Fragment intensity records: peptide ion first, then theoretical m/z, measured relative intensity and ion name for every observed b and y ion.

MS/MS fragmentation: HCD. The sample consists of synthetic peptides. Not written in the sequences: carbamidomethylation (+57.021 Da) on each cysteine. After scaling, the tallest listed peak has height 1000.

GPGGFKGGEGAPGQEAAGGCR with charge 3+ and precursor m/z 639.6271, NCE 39
155.08[438] [b2] 175.12[245] [y1]
212.10[139] [b3] 269.12[96] [b4]
392.17[80] [y3] 416.19[153] [b5]
449.19[710] [y4] 501.72[346] [y10^2]
520.23[835] [y5] 544.29[98] [b6]
591.27[1000] [y6] 601.31[70] [b7]
658.33[48] [b8] 720.31[685] [y7]
787.37[113] [b9] 844.39[150] [b10]
848.37[212] [y8] 905.39[717] [y9]
915.43[716] [b11] 1002.44[397] [y10]
1069.51[70] [b13]

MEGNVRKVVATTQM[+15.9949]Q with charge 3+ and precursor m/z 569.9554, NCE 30
147.08[1000] [y1] 261.09[374] [b2]
294.11[604] [y2] 318.11[33] [b3]
408.21[40] [b7^2] 422.17[23] [y3]
432.15[34] [b4] 457.75[149] [b8^2]
507.28[76] [b9^2] 531.22[18] [b5]
542.80[62] [b10^2] 593.32[104] [b11^2]
643.85[214] [b12^2] 687.32[46] [b6]
707.88[512] [b13^2] 724.39[103] [y13^2]
781.39[152] [b14^2] 788.91[75] [y14^2]
815.42[67] [b7] 914.49[69] [b8]
1013.56[85] [b9] 1084.59[51] [b10]
1185.64[22] [b11]

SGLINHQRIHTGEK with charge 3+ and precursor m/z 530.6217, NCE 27
145.06[78] [b2] 147.11[117] [y1]
258.14[269] [b3] 276.16[12] [y2]
286.15[6] [y5^2] 333.18[26] [y3]
342.69[5] [y6^2] 371.23[35] [b4]
420.74[43] [y7^2] 434.22[48] [y4]
453.75[33] [b8^2] 484.77[143] [y8^2]
485.27[67] [b5] 510.29[21] [b9^2]
553.30[235] [y9^2] 571.28[29] [y5]
578.82[52] [b10^2] 610.32[837] [y10^2]
622.33[33] [b6] 629.34[21] [b11^2]
657.85[114] [b12^2] 666.86[1000] [y11^2]
684.37[18] [y6] 722.38[323] [b13^2]
723.40[307] [y12^2] 750.39[13] [b7]
751.91[171] [y13^2] 840.47[7] [y7]
968.53[14] [y8] 1019.57[11] [b9]

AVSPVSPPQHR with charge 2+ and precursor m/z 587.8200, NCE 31
171.11[245] [b2] 175.12[170] [y1]
258.14[182] [b3] 312.18[31] [y2]
317.67[144] [y5^2] 355.20[58] [b4]
361.19[218] [y6^2] 410.72[42] [y7^2]
459.25[860] [y8^2] 502.77[703] [y9^2]
537.29[130] [y4] 541.30[36] [b6]
634.34[1000] [y5] 721.37[860] [y6]
820.44[247] [y7] 917.50[462] [y8]
1004.53[225] [y9]

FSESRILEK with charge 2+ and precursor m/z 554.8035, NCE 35
147.11[1000] [y1] 235.11[319] [b2]
276.16[351] [y2] 360.69[73] [b6^2]
373.23[59] [y6^2] 389.24[155] [y3]
417.23[65] [b7^2] 437.75[167] [y7^2]
481.27[650] [y8^2] 502.32[64] [y4]
607.28[243] [b5] 720.37[169] [b6]
745.46[355] [y6] 833.45[645] [b7]
874.50[647] [y7] 961.53[792] [y8]
962.49[848] [b8]

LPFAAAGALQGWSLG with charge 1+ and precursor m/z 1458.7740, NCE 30
358.21[97] [b3] 429.25[103] [b4]
500.29[240] [b5] 571.32[258] [b6]
628.35[307] [b7] 699.38[1000] [b8]
812.47[351] [b9] 940.53[218] [b10]
1183.63[100] [b12]